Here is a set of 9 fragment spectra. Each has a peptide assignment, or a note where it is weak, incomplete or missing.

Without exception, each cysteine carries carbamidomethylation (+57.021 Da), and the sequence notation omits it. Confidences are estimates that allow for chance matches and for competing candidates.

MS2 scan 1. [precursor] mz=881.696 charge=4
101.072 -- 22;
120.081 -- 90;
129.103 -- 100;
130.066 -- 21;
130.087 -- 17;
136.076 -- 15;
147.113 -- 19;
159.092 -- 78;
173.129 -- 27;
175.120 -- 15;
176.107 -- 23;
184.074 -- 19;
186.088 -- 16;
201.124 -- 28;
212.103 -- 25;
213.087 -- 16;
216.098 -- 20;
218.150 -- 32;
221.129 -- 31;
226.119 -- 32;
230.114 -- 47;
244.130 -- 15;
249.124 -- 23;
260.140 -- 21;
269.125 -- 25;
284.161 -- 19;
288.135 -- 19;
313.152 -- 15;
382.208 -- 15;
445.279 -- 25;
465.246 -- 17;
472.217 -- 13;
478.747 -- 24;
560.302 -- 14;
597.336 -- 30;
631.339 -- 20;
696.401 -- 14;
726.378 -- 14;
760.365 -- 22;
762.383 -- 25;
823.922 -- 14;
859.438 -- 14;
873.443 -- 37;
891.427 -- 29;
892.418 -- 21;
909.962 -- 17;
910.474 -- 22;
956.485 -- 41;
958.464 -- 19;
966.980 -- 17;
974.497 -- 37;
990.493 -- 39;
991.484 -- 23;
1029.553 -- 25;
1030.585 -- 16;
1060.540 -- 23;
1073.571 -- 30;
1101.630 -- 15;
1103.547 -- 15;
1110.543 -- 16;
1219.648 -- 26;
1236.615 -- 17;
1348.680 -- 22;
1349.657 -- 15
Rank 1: FTDKPNGLTVTQTWNTANALETKVEMADNLAK as its M+2 isotope
Certainty: 0.95
Chemical formula: C153H245N41O52S; Cleavages seen: 20 of 31; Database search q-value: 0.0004; Protein's organism: Neurospora crassa
Identified fragments: 129.103 is y1-18 | 120.081 is imm F | 159.092 is imm W | 230.114 is int(TQ) | 956.485 is b9-18 | 990.493 is y9 | 873.443 is b8 | 974.497 is b9 | 218.150 is y2 | 221.129 is a2 | 1073.571 is b10 | 891.427 is y8 | 201.124 is y2-17 | 1219.648 is y11 | 762.383 is y7 | 269.125 is int(PNG) | 212.103 is int(PN) | 445.279 is y4 | 478.747 is b9-18^2+ | 249.124 is b2 | 760.365 is b7 | 1348.680 is y12 | 101.072 is imm Q | 260.140 is int(TW-28) | 216.098 is int(NT) | 631.339 is y6 | 958.464 is y18-17^2+ | 288.135 is int(TW) | 147.113 is y1 | 966.980 is y18^2+ | 909.962 is y17^2+ | 130.087 is y1-17 | 1110.543 is y20^2+ | 186.088 is int(AN) | 244.130 is int(DK) | 382.208 is int(PNGL) | 859.438 is y16^2+ | 823.922 is y15^2+ | 560.302 is y5

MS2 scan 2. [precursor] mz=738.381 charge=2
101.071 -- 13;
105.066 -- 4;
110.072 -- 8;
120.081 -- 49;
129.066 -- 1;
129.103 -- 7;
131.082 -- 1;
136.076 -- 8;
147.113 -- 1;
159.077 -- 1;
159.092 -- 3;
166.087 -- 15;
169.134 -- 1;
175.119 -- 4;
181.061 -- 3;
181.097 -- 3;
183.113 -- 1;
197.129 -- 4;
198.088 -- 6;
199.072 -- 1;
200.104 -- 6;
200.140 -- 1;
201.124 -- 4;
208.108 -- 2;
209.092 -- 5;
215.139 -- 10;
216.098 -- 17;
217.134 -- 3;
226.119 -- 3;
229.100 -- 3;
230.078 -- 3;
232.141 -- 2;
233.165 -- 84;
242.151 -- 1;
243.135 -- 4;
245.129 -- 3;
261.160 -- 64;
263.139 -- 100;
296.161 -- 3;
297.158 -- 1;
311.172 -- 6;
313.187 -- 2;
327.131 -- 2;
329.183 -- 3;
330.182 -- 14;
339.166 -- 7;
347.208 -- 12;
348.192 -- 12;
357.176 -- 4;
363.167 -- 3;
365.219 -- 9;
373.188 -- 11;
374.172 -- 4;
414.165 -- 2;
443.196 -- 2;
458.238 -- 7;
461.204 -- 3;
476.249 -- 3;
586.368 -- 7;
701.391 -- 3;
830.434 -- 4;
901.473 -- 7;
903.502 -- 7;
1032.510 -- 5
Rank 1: ELAQMAEDLQIGR as its M+2 isotope
Certainty: 0.70
Alternatives: none of these (0.30)
Identified fragments: 101.071 is imm Q | 215.139 is a2 | 901.473 is y8 | 586.368 is y5 | 1032.510 is y9 | 175.119 is y1 | 243.135 is b2 | 830.434 is y7 | 701.391 is y6 | 296.161 is b3-18 | 232.141 is y2

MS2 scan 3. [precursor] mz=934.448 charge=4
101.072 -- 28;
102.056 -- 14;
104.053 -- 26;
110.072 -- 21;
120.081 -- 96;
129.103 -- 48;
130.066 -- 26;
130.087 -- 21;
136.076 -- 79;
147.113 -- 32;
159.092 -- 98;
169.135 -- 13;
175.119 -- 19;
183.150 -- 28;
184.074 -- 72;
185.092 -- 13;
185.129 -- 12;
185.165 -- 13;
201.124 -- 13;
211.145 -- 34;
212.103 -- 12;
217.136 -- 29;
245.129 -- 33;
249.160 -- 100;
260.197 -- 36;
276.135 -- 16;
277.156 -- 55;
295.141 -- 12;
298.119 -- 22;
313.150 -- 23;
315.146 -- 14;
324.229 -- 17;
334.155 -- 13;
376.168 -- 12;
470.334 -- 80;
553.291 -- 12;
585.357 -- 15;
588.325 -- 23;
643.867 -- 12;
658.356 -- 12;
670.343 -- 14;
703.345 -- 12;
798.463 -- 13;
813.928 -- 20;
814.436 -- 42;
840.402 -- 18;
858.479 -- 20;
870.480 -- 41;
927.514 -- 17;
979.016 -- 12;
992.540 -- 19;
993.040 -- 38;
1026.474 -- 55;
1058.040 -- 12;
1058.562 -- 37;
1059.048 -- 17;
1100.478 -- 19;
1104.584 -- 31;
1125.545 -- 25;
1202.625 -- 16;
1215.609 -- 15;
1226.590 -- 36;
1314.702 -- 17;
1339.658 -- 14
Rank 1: YIIAQQKGDDEDLATEAAEFWLTVGEHDNLWR as its M+1 isotope
Certainty: 0.75
Alternatives: YIIAQ[Deamidated]QKGDDEDLATEAAEFWLTVGEHDNLWR (0.10); YIIAQQ[Deamidated]KGDDEDLATEAAEFWLTVGEHDNLWR (0.05)
Deamidation and a 13C precursor both add about 1 Da.
Protein's organism: Neurospora crassa
Identified fragments, taking the likeliest candidate: 249.160 is a2 | 159.092 is imm W | 120.081 is imm F | 136.076 is imm Y | 277.156 is b2 | 1026.474 is y8 | 1226.590 is y10 | 101.072 is imm Q | 1125.545 is y9 | 588.325 is y4 | 110.072 is imm H | 175.119 is y1 | 840.402 is y6 | 1339.658 is y11 | 670.343 is y11^2+ | 102.056 is imm E | 703.345 is y5

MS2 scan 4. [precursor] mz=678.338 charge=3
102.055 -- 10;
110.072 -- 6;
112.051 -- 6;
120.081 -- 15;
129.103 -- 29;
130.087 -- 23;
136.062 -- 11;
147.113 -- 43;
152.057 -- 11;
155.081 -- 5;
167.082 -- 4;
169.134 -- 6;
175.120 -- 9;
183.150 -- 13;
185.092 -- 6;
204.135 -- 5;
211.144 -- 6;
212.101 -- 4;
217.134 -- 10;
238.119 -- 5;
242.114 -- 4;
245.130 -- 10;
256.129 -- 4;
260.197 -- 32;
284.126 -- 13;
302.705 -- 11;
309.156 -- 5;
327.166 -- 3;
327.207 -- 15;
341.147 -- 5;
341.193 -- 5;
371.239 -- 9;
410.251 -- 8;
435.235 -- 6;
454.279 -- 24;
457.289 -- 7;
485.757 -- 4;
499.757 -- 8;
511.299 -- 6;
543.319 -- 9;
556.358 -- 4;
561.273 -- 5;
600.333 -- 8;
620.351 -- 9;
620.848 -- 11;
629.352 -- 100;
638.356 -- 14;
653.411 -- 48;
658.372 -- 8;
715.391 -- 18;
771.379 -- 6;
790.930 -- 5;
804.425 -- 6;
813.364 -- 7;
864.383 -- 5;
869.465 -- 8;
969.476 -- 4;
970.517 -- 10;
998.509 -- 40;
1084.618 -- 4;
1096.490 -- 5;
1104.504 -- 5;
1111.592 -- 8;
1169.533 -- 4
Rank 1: unidentified

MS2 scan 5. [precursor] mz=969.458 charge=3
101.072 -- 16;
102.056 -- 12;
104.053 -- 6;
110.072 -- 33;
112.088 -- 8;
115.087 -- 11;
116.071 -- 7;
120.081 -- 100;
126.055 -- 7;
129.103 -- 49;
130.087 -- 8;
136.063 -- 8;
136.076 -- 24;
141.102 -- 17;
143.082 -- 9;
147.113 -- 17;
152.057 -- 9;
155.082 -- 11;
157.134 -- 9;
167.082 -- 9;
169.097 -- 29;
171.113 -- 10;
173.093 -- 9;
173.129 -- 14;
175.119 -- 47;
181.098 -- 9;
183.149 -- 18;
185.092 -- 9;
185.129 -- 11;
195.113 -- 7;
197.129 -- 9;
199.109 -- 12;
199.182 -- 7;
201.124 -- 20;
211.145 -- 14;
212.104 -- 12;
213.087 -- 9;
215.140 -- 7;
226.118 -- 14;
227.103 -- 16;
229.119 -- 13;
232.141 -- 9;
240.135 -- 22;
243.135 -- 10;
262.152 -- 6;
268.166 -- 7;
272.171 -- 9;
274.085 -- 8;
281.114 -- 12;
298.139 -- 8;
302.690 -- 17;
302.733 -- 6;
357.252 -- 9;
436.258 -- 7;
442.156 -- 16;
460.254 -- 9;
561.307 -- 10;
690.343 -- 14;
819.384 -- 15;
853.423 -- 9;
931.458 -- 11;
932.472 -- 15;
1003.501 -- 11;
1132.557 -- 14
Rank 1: LISSMETLEDPNDDLVEALEETAVDR as its M+2 isotope
Certainty: 0.45
Alternatives: LISSMETLEDPN[Deamidated]DDLVEALEETAVDR as its M+1 isotope (0.45)
Deamidation and a 13C precursor both add about 1 Da.
Protein's organism: Neurospora crassa
Identified fragments, taking the likeliest candidate: 175.119 is y1 | 819.384 is y7 | 932.472 is y8 | 690.343 is y6 | 1132.557 is y10 | 102.056 is imm E | 1003.501 is y9 | 561.307 is y5 | 460.254 is y4 | 112.088 is imm R-17 | 195.113 is y3^2+ | 199.182 is a2 | 104.053 is imm M

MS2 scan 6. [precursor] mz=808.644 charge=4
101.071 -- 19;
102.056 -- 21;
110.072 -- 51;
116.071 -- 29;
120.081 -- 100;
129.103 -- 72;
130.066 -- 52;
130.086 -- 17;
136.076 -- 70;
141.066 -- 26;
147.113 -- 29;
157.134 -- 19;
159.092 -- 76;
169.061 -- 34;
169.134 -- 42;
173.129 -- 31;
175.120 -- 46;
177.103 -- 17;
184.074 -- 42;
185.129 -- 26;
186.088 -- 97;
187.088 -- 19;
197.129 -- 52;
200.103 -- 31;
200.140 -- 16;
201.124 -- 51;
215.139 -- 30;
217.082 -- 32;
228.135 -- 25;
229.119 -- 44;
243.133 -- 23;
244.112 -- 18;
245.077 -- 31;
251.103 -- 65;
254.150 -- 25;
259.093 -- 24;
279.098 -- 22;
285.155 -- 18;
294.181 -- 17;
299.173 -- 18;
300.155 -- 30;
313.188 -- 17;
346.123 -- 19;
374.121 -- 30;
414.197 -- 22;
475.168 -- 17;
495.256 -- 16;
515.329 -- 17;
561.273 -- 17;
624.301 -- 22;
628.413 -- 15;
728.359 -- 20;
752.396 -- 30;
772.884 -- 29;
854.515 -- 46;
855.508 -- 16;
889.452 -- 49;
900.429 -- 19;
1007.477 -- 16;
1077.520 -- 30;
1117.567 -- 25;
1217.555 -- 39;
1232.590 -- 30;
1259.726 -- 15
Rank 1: ANIDLEGWSLTDEEIAQIDEVHKENSFK as its M+1 isotope
Certainty: 0.90
Chemical formula: C141H216N36O51; Cleavages seen: 12 of 27; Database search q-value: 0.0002; Protein's organism: Neurospora crassa
Identified fragments: 120.081 is imm F | 186.088 is b2 | 159.092 is imm W | 129.103 is y1-18 | 110.072 is imm H | 889.452 is y7 | 169.061 is b2-17 | 374.121 is int(DEE) | 1232.590 is y10 | 752.396 is y6 | 300.155 is int(LEG) | 1077.520 is p^3+ | 772.884 is y13^2+ | 147.113 is y1 | 1117.567 is y9 | 414.197 is b4 | 624.301 is y5 | 102.056 is imm E | 728.359 is y12-18^2+ | 346.123 is int(TDE) | 101.071 is imm Q | 299.173 is b3 | 475.168 is int(TDEE) | 130.086 is y1-17 | 294.181 is y2 | 313.188 is int(IAQ) | 495.256 is y4 | 1007.477 is y17-17^2+

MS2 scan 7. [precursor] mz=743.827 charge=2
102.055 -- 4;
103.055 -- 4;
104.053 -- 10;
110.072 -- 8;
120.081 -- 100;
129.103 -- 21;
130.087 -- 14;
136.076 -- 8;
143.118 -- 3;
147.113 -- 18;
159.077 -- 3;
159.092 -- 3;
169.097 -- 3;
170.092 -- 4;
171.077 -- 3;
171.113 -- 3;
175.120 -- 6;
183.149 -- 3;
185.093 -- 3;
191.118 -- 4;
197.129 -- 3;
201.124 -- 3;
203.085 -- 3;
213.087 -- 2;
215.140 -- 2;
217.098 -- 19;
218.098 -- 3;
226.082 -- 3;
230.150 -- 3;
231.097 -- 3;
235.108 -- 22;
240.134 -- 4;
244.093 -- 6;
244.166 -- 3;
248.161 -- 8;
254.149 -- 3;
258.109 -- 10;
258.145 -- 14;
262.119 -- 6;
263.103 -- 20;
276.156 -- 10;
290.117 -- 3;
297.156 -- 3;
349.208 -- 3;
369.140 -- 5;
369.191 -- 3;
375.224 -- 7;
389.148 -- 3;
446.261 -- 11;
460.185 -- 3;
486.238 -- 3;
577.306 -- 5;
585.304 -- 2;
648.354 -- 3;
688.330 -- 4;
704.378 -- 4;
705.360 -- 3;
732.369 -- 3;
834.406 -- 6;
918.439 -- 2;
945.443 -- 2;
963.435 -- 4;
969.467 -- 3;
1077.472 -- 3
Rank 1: no confident match

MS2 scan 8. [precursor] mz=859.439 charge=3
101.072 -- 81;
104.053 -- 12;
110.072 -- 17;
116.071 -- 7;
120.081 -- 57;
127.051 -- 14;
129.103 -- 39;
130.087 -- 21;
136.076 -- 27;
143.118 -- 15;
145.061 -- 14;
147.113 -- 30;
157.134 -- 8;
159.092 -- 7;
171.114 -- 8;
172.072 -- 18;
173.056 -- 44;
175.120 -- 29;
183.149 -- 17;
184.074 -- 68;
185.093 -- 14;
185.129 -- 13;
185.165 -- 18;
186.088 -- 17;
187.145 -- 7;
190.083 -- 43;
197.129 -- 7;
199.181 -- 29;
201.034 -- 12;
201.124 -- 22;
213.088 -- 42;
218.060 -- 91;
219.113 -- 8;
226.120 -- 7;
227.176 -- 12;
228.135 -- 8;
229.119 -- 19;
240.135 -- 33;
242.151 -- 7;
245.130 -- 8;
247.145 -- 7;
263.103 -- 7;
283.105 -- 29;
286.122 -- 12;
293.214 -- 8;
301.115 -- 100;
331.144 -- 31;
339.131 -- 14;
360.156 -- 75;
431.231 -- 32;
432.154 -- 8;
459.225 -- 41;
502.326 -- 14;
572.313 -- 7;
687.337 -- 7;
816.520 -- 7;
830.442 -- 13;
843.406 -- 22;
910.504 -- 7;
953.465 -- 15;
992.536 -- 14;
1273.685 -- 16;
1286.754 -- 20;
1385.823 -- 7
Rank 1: DGQMPDFVIDAIDNIDSKVELLK as its M+1 isotope
Certainty: 0.90
Chemical formula: C113H183N27O39S; Cleavages seen: 8 of 22; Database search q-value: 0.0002; Protein's organism: Neurospora crassa
Identified fragments: 301.115 is b3 | 101.072 is imm Q | 360.156 is int(PDF) | 120.081 is imm F | 173.056 is b2 | 459.225 is int(PDFV) | 129.103 is y1-18 | 147.113 is y1 | 283.105 is b3-18 | 130.087 is y1-17 | 1273.685 is y11 | 145.061 is a2 | 502.326 is y4 | 104.053 is imm M | 432.154 is b4 | 572.313 is int(PDFVI) | 187.145 is y3^2+ | 687.337 is int(PDFVID) | 816.520 is y7

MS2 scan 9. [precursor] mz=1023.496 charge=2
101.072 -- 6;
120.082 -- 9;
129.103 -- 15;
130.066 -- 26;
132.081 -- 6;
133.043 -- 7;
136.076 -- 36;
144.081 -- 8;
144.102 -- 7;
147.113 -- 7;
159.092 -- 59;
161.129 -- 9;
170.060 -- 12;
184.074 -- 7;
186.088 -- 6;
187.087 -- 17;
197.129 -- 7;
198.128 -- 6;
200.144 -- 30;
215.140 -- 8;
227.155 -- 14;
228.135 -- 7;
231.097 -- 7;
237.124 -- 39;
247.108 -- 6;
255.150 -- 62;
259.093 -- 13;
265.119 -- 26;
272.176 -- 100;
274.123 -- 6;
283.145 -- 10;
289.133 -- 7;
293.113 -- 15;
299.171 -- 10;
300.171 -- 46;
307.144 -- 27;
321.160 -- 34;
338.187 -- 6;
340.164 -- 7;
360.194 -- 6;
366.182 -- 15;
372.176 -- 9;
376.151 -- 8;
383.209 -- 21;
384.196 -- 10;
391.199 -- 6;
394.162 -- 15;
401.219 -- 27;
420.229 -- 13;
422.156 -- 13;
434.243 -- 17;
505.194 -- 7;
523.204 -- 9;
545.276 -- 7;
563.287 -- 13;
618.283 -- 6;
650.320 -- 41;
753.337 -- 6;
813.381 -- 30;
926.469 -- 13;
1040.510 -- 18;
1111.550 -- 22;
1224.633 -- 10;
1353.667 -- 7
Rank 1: WLTYEELANLYSE[Methyl]LCK
Certainty: 0.90
Chemical formula: C94H140N20O29S; Cleavages seen: 13 of 15; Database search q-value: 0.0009; Protein's organism: Neurospora crassa
Identified fragments: 272.176 is a2 | 159.092 is imm W | 300.171 is b2 | 650.320 is y5 | 237.124 is int(TY-28) | 136.076 is imm Y | 813.381 is y6 | 307.144 is y2 | 401.219 is b3 | 265.119 is int(TY) | 1111.550 is y9 | 383.209 is b3-18 | 1040.510 is y8 | 394.162 is int(TYE) | 129.103 is y1-18 | 293.113 is int(YE) | 259.093 is int(EE) | 422.156 is int(YEE) | 563.287 is y4 | 926.469 is y7 | 420.229 is y3 | 1224.633 is y10 | 299.171 is int(LAN) | 523.204 is int(TYEE) | 372.176 is int(EEL) | 215.140 is int(LT) | 376.151 is int(TYE-18) | 228.135 is int(NL) | 545.276 is y4-18 | 133.043 is imm C(cam) | 1353.667 is y11 | 289.133 is y2-18 | 147.113 is y1 | 197.129 is int(LT-18) | 231.097 is int(SE[Methyl]) | 274.123 is int(LC) | 186.088 is int(AN) | 391.199 is int(NLY) | 247.108 is int(TY-18)

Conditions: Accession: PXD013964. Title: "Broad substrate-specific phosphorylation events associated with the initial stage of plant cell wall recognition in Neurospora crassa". Source organism: Neurospora crassa. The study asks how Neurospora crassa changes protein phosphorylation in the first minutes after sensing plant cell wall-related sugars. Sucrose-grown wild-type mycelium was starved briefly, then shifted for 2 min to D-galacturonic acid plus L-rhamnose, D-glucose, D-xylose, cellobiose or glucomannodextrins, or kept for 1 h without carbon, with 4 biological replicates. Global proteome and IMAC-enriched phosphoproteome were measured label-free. Digestion protease: trypsin. MS/MS acquired on Q Exactive.